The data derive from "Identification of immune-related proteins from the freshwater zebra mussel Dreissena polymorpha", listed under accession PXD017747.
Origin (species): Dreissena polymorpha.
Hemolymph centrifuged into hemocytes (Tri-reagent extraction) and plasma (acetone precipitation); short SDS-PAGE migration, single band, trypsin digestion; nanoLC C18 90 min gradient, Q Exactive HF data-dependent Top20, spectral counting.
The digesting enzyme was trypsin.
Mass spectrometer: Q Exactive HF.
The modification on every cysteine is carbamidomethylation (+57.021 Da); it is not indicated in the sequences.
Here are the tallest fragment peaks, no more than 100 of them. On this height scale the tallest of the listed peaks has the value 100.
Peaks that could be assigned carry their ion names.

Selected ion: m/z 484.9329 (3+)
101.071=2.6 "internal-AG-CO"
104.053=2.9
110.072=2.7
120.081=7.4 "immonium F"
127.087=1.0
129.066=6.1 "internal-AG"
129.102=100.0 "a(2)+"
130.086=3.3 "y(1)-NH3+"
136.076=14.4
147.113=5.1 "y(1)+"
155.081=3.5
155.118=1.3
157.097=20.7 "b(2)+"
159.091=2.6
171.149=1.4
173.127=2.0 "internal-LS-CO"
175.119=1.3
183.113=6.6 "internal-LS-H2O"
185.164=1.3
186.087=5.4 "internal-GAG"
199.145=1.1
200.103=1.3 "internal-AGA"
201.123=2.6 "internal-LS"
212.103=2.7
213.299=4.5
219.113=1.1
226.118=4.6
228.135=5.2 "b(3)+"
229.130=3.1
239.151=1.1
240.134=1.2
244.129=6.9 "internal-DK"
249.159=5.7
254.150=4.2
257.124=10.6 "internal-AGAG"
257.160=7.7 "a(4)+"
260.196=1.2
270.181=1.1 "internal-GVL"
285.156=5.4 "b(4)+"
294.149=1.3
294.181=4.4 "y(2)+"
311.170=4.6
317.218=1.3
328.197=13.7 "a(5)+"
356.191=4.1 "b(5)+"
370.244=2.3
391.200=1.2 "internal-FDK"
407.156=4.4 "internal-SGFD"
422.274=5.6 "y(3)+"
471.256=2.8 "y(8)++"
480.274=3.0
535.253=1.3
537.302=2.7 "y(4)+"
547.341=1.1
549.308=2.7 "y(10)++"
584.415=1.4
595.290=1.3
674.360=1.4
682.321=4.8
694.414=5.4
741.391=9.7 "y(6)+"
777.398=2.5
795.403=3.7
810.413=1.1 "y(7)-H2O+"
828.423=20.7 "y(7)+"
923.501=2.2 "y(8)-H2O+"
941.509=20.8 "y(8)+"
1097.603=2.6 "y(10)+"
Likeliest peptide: GVAGAGVLSGFDKFK [firm, 99%]
Chemical formula: C67H105N17O19; Mass error: -0.3 ppm; Explained intensity: 75%; Protein's organism: Dreissena polymorpha; Order taken from the database: G1-V2, G6-V7, G10-F11